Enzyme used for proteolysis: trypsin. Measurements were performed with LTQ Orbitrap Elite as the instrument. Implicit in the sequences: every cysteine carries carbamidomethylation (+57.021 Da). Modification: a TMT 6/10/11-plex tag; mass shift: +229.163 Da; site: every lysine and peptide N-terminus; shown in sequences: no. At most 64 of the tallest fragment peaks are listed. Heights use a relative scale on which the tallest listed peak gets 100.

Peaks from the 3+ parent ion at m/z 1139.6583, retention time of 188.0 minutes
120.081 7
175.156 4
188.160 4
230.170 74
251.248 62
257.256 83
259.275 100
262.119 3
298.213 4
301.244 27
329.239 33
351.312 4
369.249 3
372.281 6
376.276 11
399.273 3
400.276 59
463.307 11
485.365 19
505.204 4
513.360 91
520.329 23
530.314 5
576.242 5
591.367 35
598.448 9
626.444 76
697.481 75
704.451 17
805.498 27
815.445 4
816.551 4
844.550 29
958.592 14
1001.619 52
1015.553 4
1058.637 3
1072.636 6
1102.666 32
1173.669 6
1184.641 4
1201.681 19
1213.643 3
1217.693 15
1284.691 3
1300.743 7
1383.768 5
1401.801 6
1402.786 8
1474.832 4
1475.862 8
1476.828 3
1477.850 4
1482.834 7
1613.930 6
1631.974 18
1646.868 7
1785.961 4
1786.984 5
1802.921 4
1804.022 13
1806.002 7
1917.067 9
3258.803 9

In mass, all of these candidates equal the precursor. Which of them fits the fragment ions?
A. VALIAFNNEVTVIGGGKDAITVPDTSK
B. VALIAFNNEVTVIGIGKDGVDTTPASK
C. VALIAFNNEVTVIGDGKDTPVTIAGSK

(C)
Matching the b and y ions to the spectrum gives 16 for A, 16 for B and 22 for C.

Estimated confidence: very high, 99%
Labelled peaks: 120.081 -> immonium F; 230.170 -> intact tag; 262.119 -> internal FN; 298.213 -> internal ALI; 301.244 -> a1; 329.239 -> b1; 369.249 -> internal ALIA; 372.281 -> a2; 376.276 -> y1; 400.276 -> b2; 463.307 -> y2; 485.365 -> a3; 505.204 -> internal FNNE; 513.360 -> b3; 520.329 -> y3; 530.314 -> internal DGK; 591.367 -> y4; 598.448 -> a4; 626.444 -> b4; 697.481 -> b5; 704.451 -> y5; 805.498 -> y6; 816.551 -> a6; 844.550 -> b6; 958.592 -> b7; 1001.619 -> y8; 1072.636 -> b8; 1102.666 -> y9; 1201.681 -> b9; 1217.693 -> y10; 1300.743 -> b10; 1401.801 -> b11; 1631.974 -> y12; 1786.984 -> y14-NH3; 1804.022 -> y14